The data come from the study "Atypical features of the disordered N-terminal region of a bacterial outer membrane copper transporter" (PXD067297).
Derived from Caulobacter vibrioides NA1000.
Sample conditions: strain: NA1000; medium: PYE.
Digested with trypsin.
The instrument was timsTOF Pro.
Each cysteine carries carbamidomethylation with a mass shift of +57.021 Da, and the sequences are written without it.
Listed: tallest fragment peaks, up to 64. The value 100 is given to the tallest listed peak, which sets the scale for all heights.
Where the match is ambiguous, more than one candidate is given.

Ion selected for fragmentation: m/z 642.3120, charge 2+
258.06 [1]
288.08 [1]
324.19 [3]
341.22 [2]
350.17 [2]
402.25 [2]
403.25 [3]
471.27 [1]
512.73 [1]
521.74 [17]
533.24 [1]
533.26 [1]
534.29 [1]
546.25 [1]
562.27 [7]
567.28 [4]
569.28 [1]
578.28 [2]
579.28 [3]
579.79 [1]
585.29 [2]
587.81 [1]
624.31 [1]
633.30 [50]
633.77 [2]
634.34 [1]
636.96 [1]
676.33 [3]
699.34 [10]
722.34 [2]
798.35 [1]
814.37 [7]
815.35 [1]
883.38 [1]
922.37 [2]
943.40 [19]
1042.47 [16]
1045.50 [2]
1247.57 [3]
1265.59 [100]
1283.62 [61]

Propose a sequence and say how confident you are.
QLVEDHCGGIR
Confidence: confident
Other contenders: none found

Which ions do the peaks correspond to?
y4+ 402.25 | y5+ 562.27 | y6+ 699.34 | y6++ 350.17 | y7+ 814.37 | y8+ 943.40 | y9+ 1042.47 | y9++ 521.74 | y10++ 578.28 | b3+ 341.22 | b5+ 585.29 | b6+ 722.34 | y9-H2O++ 512.73 | y10-H2O++ 569.28 | b3-NH3+ 324.19 | b5-H2O+ 567.28 | b8-NH3+ 922.37 | b10-H2O++ 546.25 | precursor-H2O++ 633.30 | precursor+ 1283.62

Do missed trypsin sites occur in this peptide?
None were missed.

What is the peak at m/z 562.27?
Identity of m/z 562.27: y5+ - the last 5 residues (CGGIR), charge 1+.